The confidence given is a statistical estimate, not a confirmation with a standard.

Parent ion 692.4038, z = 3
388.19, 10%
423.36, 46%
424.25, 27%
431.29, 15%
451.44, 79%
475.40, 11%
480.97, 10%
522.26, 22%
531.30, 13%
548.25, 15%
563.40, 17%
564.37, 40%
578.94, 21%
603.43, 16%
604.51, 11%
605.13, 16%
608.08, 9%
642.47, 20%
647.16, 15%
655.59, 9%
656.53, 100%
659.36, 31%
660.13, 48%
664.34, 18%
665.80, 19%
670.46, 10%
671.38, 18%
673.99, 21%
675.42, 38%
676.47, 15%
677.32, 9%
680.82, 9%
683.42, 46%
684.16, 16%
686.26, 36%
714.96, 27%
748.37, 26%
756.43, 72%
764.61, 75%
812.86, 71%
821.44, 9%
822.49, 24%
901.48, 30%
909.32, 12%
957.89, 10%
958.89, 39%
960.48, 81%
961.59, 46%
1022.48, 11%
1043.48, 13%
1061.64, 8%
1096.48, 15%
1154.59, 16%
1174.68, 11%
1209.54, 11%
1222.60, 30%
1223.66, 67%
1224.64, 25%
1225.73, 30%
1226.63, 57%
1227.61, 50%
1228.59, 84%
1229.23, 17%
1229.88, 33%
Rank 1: [+304.2071]-GQEEIVTLHAEIK[+304.2071]
Assignment confidence: near certain
Close rivals: nothing close
Molecular formula: C80[13C]14H157N19[15N]4O28
Calculated monoisotopic mass: 2074.1920 Da
Matched intensity: 39%
Cleavages seen: 8 of 12
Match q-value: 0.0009
Protein: Uveal autoantigen with coiled-coil domains and ankyrin repeats (UACA, Q9BZF9)
Location: 956-968
Species: Homo sapiens
Residues whose order the peaks leave open: G1-E4, A10-E11
Peak assignments:
- y5++ or y1, 451.44
- b6++, 480.97
- b7-H2O++, 522.26
- b7++, 531.30
- y2, 564.37
- b8-H2O++, 578.94
- y8++, 608.08
- b9++, 656.53
- y9++, 664.34
- b4, 748.37
- b11++, 756.43
- y4, 764.61
- b12++, 812.86
- y5, 901.48
- b6, 960.48
- b6 iso1, 961.59
- b7, 1061.64
- b8, 1174.68

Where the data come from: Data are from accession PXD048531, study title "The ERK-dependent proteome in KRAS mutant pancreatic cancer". The sample derives from Homo sapiens. Sample conditions: material: cultured cells; health: pancreatic ductal adenocarcinoma (KRAS mutant); extract: total peptides (global proteome); multiplexed conditions: SCH772984 1 uM vs vehicle (DMSO), 1 h and 24 h; fraction: 16. The proteins underwent trypsin digestion. Note that the data were acquired on Orbitrap Fusion Lumos with CID fragmentation. Fragment m/z values are accurate only to about 0.5.